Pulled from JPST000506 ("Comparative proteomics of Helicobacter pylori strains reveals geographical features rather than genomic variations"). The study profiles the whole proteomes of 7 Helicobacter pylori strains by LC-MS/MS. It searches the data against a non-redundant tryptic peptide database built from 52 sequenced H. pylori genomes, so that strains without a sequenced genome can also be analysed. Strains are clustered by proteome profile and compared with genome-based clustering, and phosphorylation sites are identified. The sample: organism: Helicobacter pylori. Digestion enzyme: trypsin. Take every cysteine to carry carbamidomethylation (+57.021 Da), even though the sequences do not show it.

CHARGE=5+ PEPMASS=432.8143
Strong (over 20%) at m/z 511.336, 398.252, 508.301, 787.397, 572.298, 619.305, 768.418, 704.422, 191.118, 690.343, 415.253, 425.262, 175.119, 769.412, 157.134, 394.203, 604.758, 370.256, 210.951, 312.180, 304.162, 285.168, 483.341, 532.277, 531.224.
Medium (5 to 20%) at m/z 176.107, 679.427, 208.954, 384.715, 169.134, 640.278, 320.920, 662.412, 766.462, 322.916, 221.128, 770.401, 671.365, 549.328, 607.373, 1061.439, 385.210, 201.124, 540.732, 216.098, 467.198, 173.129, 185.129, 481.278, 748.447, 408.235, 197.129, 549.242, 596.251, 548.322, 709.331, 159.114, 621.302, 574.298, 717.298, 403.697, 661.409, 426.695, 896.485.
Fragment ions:
ion	m/z
a2	157.134
y1	175.119
b2	185.129
y2	312.180
y6 2+	384.715
y3-NH3	408.235
y3	425.262
y4-CH4SO	508.301
y4	572.298
y5-CH4SO	607.373
y5	671.365
y6-CH4SO	704.422
y6	768.418
y7	896.485
Peptide: LAFTNEHNHAEQPVM(ox)IHR
Estimated confidence: good, 90%
Alternative assignments: none close
Modified residues: oxidation on M15; Formula: C93H142N30O28S; Monoisotopic mass: 2159.0331 Da; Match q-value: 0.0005; Precursor neutral mass: 2159.035 Da; Order not shown by the fragments: L1-A2, F3-E11